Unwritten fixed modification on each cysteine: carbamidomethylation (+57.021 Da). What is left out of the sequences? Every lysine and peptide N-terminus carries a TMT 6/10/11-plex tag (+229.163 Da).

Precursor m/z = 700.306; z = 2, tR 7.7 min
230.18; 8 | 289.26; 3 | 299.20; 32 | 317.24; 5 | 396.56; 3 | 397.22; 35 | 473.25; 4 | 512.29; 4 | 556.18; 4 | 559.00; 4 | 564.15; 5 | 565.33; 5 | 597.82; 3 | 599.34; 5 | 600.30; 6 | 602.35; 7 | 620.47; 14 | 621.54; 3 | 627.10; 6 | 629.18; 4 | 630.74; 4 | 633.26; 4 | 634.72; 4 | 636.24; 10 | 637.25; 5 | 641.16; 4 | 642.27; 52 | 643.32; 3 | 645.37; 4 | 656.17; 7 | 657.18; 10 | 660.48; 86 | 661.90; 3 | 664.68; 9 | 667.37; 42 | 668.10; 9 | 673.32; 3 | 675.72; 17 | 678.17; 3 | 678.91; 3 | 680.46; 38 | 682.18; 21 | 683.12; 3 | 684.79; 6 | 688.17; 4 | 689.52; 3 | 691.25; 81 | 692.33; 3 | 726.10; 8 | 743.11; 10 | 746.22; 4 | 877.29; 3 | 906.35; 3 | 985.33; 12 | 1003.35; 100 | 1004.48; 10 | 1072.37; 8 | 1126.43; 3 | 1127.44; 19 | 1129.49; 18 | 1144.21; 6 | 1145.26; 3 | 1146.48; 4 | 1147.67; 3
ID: S[Phospho]PYSGSSYSR
Confidence: 99%
Other candidates: nothing close
Modified residues: phosphorylation on S1; Matched intensity: 37%; Cleavages seen: 6 of 9; Residues the ladder does not order: S7-R10
Labelled peaks: 397.22 is b1; 512.29 is y4; 599.34 is y5; 629.18 is a3; 656.17 is y6; 657.18 is b3; 691.25 is precursor-H2O++; 743.11 is y7; 877.29 is b7-H3PO4; 906.35 is y8; 985.33 is y9-H2O; 1003.35 is y9; 1004.48 is y9 M+1; 1127.44 is b9-H3PO4

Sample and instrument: Sample source (organism): Homo sapiens. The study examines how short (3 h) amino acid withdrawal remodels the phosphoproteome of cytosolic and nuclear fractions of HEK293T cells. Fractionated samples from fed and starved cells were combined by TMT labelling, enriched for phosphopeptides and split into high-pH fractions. Sample details: strain: HEK293T; material: cells; extract: phosphopeptide enrichment (Fe-NTA); fraction: 3. The peptides come from proteins digested with trypsin. Measured on Orbitrap Fusion Lumos (CID). Fragment m/z values are accurate only to about 0.5.